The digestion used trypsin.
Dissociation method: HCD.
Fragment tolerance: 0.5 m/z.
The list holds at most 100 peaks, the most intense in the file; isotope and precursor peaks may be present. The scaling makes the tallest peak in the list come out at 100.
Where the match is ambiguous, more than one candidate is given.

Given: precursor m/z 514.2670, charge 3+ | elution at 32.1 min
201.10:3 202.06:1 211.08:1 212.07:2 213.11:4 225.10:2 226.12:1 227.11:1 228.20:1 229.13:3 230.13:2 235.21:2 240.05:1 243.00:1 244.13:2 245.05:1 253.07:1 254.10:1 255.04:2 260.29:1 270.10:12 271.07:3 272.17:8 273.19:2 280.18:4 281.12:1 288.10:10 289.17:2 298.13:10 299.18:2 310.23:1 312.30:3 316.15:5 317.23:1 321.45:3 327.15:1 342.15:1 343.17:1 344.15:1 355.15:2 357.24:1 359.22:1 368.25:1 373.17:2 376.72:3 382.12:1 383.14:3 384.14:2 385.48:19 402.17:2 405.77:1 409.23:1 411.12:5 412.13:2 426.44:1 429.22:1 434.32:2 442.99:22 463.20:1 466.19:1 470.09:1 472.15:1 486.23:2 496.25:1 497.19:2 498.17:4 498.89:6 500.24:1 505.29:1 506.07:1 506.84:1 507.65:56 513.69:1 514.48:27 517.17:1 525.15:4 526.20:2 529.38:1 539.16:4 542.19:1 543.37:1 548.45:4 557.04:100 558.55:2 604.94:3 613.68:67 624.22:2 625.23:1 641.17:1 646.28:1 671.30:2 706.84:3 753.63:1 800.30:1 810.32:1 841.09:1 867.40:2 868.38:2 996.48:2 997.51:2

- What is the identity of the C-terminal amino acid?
  Lysine [K].

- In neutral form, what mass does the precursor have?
  Taking the proton mass 1.00728 off the m/z and then multiplying by 3 gives 1539.779 Da.

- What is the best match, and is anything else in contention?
  EAIDMLEVGHLWK (fairly confident); alternatively EADIMLEVGHLWK (doubtful)

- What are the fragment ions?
  557.04: y9^2
201.10: b2
604.94: b11^2
316.15: y2-NH3
411.12: b4-H2O

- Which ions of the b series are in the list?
  b2 and b11.

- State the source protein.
  PBSX family phage terminase large subunit (P5658_25370, A0AC62A277), residues 78 to 90.